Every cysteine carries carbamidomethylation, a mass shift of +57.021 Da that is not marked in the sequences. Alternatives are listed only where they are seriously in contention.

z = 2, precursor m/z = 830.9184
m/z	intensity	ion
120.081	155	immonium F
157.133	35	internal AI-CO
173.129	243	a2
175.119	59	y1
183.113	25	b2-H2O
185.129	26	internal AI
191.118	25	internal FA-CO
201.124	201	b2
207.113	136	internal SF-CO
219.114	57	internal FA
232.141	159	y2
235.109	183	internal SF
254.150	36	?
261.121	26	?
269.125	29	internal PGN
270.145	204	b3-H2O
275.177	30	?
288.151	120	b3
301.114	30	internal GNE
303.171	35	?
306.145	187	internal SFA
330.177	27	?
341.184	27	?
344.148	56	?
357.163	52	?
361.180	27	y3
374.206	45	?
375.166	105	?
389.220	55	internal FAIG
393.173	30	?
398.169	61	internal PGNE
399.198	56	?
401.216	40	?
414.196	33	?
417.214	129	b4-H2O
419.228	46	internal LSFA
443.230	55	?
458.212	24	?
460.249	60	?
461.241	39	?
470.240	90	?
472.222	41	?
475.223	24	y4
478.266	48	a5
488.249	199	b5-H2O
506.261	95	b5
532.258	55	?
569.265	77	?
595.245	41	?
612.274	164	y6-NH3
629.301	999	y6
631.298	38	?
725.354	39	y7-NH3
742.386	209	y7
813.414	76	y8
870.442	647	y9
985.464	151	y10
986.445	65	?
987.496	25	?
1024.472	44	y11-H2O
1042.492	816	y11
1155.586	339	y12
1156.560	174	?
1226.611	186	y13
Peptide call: SLSFAIGDGALPGNEGR
Confidence: 99%
Lower-ranked matches: none in contention
Modified residues: none
Formula: C71H113N21O25
Theoretical neutral mass: 1659.8216 Da
Share of listed intensity explained: 82%
Cleavages seen: 14 of 16
Protein match: Alanine--tRNA ligase (alaS, Q04JW5)
Position in protein: 286-302
Species: Streptococcus pneumoniae
Precursor neutral mass: 1659.822 Da

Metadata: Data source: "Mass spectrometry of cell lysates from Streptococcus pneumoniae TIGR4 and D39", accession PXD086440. Species listed for the study: Streptococcus pneumoniae TIGR4 and Streptococcus pneumoniae D39. Sample details: strain: TIGR4; genotype: wild type; material: cell lysate; extract: size-exclusion fractions 4-5, >10 kDa, SDS-PAGE band. Digestion of the proteins employed trypsin. Data acquired on Q Exactive HF.